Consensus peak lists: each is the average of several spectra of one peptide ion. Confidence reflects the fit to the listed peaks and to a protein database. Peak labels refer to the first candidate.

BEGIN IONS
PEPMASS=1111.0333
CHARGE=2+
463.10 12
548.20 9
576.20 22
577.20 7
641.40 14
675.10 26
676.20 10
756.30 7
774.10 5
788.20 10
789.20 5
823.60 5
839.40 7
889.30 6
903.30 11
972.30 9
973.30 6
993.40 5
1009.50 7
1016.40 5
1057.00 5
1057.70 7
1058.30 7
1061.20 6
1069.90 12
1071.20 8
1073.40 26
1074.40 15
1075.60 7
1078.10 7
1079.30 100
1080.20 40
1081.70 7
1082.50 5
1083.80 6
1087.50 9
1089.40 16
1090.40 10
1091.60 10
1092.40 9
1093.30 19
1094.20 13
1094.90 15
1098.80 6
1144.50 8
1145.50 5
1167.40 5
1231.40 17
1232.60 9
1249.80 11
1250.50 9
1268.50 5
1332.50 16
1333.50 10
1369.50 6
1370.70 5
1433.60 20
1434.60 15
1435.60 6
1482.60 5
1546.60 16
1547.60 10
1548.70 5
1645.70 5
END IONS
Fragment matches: y5+ (641.40), y6+ +D (756.30), y7+ +M(ox) (903.30), y8+ +I (1016.40), y9+ +G (1073.40), y10+ +A (1144.50), y11+ +S (1231.40), y12+ +T (1332.50), y13+ +T (1433.60), y14+ +L (1546.60), y15+ +V (1645.70), b4+ (463.10), b5+ +I (576.20), b8+ +VLT (889.30), b9-H2O+ (972.30), a5+ (548.20), b5+ isotope (577.20), b9-H2O+ isotope (973.30), y9+ isotope (1074.40), y10+ isotope (1145.50), y11+ isotope (1232.60), y12+ isotope (1333.50), y13+ isotope (1434.60), y14+ isotope (1547.60)
Proposed sequence: Q(pyro)FGFIVLTTSAGIM(ox)DHEEAR (confident)
Calculated monoisotopic mass: 2220.0521 Da; Backbone bonds with an ion: 12 of 19; Protein match: Small ribosomal subunit protein uS8 (Rps15a, P62246); Species: Rattus norvegicus; Stretches of unproven order: Q1-F4, H16-R20

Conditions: Taxonomy: Rattus norvegicus. Fragmentation by CID. Fragment m/z values are accurate only to about 0.5.